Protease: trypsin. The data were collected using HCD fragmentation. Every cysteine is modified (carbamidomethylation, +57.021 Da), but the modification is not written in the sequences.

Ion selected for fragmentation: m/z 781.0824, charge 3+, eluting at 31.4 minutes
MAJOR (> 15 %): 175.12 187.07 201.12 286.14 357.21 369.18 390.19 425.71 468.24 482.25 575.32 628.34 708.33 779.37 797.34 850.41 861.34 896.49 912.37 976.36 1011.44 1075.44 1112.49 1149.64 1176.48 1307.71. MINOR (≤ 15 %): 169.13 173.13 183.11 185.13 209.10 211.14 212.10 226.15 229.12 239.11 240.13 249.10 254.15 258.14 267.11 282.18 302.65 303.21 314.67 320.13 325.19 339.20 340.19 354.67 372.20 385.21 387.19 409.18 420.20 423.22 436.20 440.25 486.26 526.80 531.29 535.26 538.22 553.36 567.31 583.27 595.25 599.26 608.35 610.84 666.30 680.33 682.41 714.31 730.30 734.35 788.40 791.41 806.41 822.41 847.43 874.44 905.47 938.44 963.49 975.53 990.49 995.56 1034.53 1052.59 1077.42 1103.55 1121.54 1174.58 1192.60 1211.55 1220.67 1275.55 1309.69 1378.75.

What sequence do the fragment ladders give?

The neutral mass of the precursor (m/z 781.0824, 3+) is 2340.225 Da.

With water plus a proton (19.018) as the starting point, the y ladder from the C-terminus reads:
y1 175.12: +156.10 = R
y2 303.21: +128.09 = K
y4 553.36: +250.15 = a gap that may be H + L/I (this step gives no order)
y5 682.41: +129.05 = E
y7 896.49: +214.08 = a gap that may be D + V (this step gives no order)
y8 995.56: +99.07 = V
y9 1052.59: +57.03 = G
y10 1149.64: +97.05 = P
y11 1220.67: +71.03 = A
y12 1307.71: +87.04 = S
y13 1378.75: +71.04 = A
Remainder from the last y ion to MH+: 962.48 = a gap, not read here

b ladder (N-terminus first), start = proton (1.007):
b2 267.11: +266.10 = a gap that may be E + H (this step gives no order)
b4 409.18: +142.07 = maybe A + A
b5 538.22: +129.04 = E
b6 595.25: +57.03 = G
b7 708.33: +113.08 = L/I
b8 779.37: +71.04 = A
b9 850.41: +71.04 = A
b10 963.49: +113.08 = L/I
b11 1034.53: +71.04 = A
b13 1192.60: +158.07 = a gap that may be A + S, or G + T (this step gives no order)

That gives (266.10 Da)(142.07 Da)EGLAALASAPGV(214.08 Da)E(250.15 Da)KR; these steps do not settle the rest. I and L are not distinguished.

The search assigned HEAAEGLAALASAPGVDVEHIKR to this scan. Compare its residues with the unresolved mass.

Gap 266.10 -> HE (266.102)
Gap 142.07 -> AA (142.074)
Gap 214.08 -> DV (214.095)
Gap 250.15 -> HI (250.143)
The whole peptide comes to 2340.219 Da, against 2340.225 measured.

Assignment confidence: very strong
Interpreted peaks: y1 at 175.12, int(LA) at 185.13, int(EG) at 187.07, int(VE-CO) at 201.12, int(VE) at 229.12, a2 at 239.11, b2-H2O at 249.10, int(PGV) at 254.15, b2 at 267.11, y2 at 303.21, b3-H2O at 320.13, int(APGV) at 325.19, b7^2 at 354.67, int(PGVD) at 369.18, b8^2 at 390.19, b4 at 409.18, b9^2 at 425.71, int(PGVDV) at 468.24, b10^2 at 482.25, y9^2 at 526.80, b5 at 538.22, y4 at 553.36, y10^2 at 575.32, b6 at 595.25, y11^2 at 610.84, a7 at 680.33, y5 at 682.41, b7 at 708.33, b8 at 779.37, a9 at 822.41, b9 at 850.41, y7 at 896.49, b10 at 963.49, y8 at 995.56, b11 at 1034.53, y9 at 1052.59, b12-H2O at 1103.55, y10 at 1149.64, b13-H2O at 1174.58, b13 at 1192.60, y11 at 1220.67, y12 at 1307.71, y13 at 1378.75
Likely interfering peptide: VGEVTVDMM[+15.9949]YGGMR (2+, m/z 780.85): b3 at 286.14, b4 at 385.21, y4 at 420.20, b5 at 486.26, y5 at 583.27, y6 at 730.30, y7 at 861.34, y8 at 976.36, y9 at 1075.44, y10 at 1176.48, y11 at 1275.55